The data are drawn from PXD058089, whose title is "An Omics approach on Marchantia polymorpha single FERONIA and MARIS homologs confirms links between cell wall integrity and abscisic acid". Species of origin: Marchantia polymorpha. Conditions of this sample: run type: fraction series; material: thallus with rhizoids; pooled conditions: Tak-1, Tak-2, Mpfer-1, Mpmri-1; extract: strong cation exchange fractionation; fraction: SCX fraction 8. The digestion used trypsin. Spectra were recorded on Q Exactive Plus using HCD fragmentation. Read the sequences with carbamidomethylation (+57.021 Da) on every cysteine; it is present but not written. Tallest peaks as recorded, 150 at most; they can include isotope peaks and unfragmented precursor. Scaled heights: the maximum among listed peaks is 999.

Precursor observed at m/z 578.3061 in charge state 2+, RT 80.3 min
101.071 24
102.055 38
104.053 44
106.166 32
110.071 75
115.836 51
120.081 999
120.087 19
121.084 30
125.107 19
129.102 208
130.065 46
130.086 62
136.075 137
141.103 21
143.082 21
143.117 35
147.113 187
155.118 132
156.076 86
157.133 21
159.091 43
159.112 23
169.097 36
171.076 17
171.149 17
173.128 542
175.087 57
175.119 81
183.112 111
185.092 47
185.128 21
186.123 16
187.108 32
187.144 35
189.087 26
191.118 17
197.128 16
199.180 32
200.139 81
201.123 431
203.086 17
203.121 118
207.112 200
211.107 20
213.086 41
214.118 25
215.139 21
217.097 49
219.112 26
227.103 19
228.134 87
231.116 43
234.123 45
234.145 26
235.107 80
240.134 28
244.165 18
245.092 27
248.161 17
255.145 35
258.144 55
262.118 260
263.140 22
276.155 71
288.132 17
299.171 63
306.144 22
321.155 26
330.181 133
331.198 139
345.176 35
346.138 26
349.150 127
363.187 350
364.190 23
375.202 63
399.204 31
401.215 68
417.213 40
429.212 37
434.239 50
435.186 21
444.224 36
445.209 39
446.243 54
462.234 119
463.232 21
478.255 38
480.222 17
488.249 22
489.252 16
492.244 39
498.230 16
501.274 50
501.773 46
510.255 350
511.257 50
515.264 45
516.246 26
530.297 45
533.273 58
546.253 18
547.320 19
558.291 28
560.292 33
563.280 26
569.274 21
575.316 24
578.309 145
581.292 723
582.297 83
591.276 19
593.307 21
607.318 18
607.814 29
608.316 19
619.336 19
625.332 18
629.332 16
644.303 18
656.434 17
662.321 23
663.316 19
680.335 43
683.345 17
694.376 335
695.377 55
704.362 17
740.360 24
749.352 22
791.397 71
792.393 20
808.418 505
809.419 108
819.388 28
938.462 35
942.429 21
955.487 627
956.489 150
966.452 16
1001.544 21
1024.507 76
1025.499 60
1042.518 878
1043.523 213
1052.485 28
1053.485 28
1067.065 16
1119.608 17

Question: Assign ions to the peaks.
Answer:
y1 +K	147.113
y2 +E	276.155
y3 +S	363.187
y4 +F	510.255
y5 +A	581.292
y6 +I	694.376
y7 +N	808.418
y8 +F	955.487
y9 +S	1042.518
b2 +IS	201.123
b4 +FN	462.234
b5 +I	575.316
y1-18	129.102
y1-17	130.086
y2-18	258.144
y3-18	345.176
y4-18	492.244
y5-18	563.280
y7-17	791.397
y8-17	938.462
y9-18	1024.507
b2-18	183.112
b3-18	330.181
b4-18	444.224
b4-17	445.209
b5-17	558.291
b6-17	629.332
a2	173.128
a4	434.239
a5	547.320
precursor^2	578.309
int(IA-28)	157.133
int(IA)	185.128
int(AF-28)	191.118
int(NI-28)	200.139
int(SF-28)	207.112
int(SF-18)	217.097
int(AF)	219.112
int(NI)	228.134
int(FN-28)	234.123
int(SF)	235.107
int(FN)	262.118
int(AFS-18)	288.132
int(NIA)	299.171
int(AFS)	306.144
int(SFN)	349.150
int(FNI)	375.202
int(AFSE)	435.186
E immonium	102.055
F immonium	120.081
F immonium 13C	121.084
y3 13C	364.190
b4 13C	463.232
y4 13C	511.257
y5 13C	582.297
y6 13C	695.377
y7-17 13C	792.393
y7 13C	809.419
y8 13C	956.489
y9 13C	1043.523

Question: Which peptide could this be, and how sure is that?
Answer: {"ISFNIAFSEK": "99%"}

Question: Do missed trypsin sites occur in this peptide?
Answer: No, none.

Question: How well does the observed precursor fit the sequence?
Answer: The theoretical value, m/z 578.3059, yields a relative error of +0.4 ppm.

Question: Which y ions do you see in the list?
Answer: y1, y2, y3, y4, y5, y6, y7, y8 and y9.

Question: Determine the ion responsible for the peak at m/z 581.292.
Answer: You are looking at y5 at m/z 581.292, which corresponds to the last 5 residues (AFSEK), charge 1+.